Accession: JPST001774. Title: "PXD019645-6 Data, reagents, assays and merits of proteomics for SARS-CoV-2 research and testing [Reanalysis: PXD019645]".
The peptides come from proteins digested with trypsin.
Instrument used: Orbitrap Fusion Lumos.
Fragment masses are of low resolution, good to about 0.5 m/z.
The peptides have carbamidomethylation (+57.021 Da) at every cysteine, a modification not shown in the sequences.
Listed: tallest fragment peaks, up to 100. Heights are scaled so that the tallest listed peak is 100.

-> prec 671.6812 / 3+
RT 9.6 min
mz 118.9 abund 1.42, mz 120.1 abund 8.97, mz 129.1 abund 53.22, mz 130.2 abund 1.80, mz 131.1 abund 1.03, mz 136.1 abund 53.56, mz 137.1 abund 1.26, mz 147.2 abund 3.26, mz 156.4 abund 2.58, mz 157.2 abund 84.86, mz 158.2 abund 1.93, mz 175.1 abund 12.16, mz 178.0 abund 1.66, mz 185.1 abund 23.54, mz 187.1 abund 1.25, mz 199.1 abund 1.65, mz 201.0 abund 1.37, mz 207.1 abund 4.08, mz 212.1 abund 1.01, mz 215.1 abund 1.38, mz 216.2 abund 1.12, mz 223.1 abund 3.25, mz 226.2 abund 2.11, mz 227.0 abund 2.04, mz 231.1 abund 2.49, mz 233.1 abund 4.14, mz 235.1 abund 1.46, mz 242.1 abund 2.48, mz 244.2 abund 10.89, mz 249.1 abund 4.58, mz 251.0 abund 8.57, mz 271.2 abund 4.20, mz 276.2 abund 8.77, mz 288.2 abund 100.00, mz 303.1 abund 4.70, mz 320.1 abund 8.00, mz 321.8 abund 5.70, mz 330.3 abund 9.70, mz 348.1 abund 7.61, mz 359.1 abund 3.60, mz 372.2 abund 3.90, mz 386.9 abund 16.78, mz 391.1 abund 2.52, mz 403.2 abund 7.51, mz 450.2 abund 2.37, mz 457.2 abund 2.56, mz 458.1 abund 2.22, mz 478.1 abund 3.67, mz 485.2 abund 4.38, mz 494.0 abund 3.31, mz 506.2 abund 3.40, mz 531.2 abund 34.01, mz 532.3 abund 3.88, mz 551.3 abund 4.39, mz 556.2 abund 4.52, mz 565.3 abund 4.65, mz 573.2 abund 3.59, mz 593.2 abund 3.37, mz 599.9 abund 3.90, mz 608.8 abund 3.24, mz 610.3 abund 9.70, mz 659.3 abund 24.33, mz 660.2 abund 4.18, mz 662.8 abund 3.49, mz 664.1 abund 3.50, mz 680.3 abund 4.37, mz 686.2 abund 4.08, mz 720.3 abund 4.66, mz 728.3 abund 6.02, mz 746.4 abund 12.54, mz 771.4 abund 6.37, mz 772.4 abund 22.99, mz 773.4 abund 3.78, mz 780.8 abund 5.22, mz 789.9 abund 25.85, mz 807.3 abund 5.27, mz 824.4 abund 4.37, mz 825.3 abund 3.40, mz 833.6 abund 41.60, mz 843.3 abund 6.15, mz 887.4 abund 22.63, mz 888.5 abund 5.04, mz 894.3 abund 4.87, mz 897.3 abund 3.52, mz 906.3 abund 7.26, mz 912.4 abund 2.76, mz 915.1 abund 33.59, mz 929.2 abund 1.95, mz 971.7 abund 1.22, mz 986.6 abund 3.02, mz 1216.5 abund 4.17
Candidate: AIYSSFKDDVDLKQDLR
Estimated confidence: confident
Not ruled out: none found
PTMs: none
Theoretical neutral mass: 2012.0215 Da
Error: +0.1 ppm
Cleavages seen: 14 of 16
Neutral mass: 2012.022 Da
Order not fixed by the main ion series: A1-I2, F6-K7
Peak assignments: 288.2 y2 | 157.2 a2 or y1-H2O | 136.1 immonium Y | 833.6 y14²⁺ | 531.2 y4 | 915.1 y15²⁺ | 789.9 y13²⁺ | 659.3 y5 | 185.1 b2 | 772.4 y6 | 887.4 y7 | 386.9 y6²⁺ | 746.4 y12²⁺ | 175.1 y1 | 610.3 y15³⁺ | 330.3 y5²⁺ | 120.1 immonium F | 320.1 a3 | 348.1 b3 | 403.2 y3 | 888.5 y7 13C | 551.3 y9²⁺ | 660.2 y5 13C | 1216.5 y10 | 532.3 y4 13C | 773.4 y6 13C | 608.8 y10²⁺ | 986.6 y8 | 912.4 b8